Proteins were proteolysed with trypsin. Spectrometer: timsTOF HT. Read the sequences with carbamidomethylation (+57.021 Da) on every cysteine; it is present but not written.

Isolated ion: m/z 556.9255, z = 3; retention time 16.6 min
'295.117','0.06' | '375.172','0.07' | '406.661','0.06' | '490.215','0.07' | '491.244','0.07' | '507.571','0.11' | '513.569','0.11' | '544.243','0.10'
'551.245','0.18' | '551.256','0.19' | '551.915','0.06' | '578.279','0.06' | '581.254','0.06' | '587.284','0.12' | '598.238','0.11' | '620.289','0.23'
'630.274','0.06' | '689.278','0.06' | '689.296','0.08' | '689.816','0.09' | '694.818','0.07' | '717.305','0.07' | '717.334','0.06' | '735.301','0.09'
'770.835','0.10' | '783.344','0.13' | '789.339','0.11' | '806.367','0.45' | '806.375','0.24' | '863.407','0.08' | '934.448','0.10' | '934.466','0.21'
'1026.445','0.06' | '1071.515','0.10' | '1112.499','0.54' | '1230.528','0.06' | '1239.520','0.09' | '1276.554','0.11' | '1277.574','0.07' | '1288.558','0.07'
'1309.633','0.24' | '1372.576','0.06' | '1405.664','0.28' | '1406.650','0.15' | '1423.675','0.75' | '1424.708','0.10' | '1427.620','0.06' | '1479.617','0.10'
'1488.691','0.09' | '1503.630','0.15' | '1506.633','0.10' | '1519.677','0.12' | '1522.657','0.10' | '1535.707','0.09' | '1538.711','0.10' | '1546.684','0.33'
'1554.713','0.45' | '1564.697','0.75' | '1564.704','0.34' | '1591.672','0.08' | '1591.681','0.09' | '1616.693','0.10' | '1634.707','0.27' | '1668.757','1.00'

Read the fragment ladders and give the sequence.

The precursor m/z of 556.9255 at charge 3+ translates to a neutral mass of 1667.755 Da.

y ions read from the C-terminal end; the starting point is water plus a proton (19.018):
y ion 491.244: +472.226 = a stretch that the mass alone does not identify
y ion 620.289: +129.045 = E
y ion 806.367: +186.078 = W
y ion 934.466: +128.099 = K
y ion 1071.515: +137.049 = H
y ion 1309.633: +238.118 = tentatively H + T, order unknown
y ion 1423.675: +114.042 = N
y ion 1554.713: +131.038 = M
How far from the last y ion to MH+? 114.05 = N

b series from the N-terminal end, starting value H+ (1.007):
b ion 598.238: +597.231 = a stretch that the mass alone does not identify
b ion 735.301: +137.063 = H
b ion 863.407: +128.106 = K
b ion 1522.657: +659.250 = a stretch that the mass alone does not identify
Interval from the last b ion to the full peptide (MH+ less H2O): 128.09 = K

Given the precursor mass, the b ion at 1522.657 and the y ion at 491.244 break bonds that are 344.13 apart: a stretch that the mass alone does not identify

Reading, N- to C-terminus: NMN(238.118 Da)HKWE(344.13 Da)K (unresolved stretches are given as masses).

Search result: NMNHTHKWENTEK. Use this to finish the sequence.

HT weighs 238.107, for the gap of 238.118.
NTE weighs 344.133, for the gap of 344.13.
Its calculated mass is 1667.747 Da, and the precursor gives 1667.755.

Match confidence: secure, 99%
Assignments: {"internal NHTH": 490.215, "y4": 491.244, "p-NH3+++": 551.245, "y9-NH3++": 578.279, "b9-NH3++": 581.254, "b5": 598.238, "y5": 620.289, "b6": 735.301, "y6-NH3": 789.339, "y6": 806.367, "b7": 863.407, "y7": 934.466, "y8": 1071.515, "y10": 1309.633, "y11-H2O": 1405.664, "y11-NH3": 1406.650, "y11": 1423.675, "b12": 1522.657, "y12": 1554.713, "p": 1668.757}